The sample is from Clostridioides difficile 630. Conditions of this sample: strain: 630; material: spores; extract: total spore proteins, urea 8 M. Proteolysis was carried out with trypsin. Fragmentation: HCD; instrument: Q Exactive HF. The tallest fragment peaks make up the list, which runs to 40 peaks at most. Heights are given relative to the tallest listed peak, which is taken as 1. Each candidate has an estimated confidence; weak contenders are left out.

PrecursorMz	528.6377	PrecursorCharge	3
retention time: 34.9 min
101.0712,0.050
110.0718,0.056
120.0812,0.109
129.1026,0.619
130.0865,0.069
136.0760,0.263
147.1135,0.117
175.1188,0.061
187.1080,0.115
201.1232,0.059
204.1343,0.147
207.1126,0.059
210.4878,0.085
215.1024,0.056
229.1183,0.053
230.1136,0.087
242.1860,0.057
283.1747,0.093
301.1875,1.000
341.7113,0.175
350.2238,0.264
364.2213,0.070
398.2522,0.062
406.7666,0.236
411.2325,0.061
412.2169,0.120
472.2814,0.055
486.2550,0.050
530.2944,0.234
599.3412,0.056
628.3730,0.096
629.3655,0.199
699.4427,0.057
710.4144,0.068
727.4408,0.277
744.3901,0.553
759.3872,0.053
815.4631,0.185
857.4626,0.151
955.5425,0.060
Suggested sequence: KLKEEVIDVTQPGK (prob. 99%)
Modifications: none | Calculated mass: 1582.8930 Da | Precursor mass error: -1.1 ppm | Species: Clostridioides difficile
Peak labels: {"imm(Q)": 101.0712, "y1-H2O": 129.1026, "y1-NH3": 130.0865, "y1": 147.1135, "y2-NH3": 187.1080, "int. VT": 201.1232, "y2": 204.1343, "int. DV": 215.1024, "int. EV": 229.1183, "int. TQ": 230.1136, "b2": 242.1860, "y3-H2O": 283.1747, "y3": 301.1875, "b6++": 364.2213, "y4-H2O": 411.2325, "y4-NH3": 412.2169, "int. KEEV": 486.2550, "y5": 530.2944, "b5": 628.3730, "y6": 629.3655, "a6": 699.4427, "b6-NH3": 710.4144, "b6": 727.4408, "y7": 744.3901, "y8": 857.4626, "b8": 955.5425}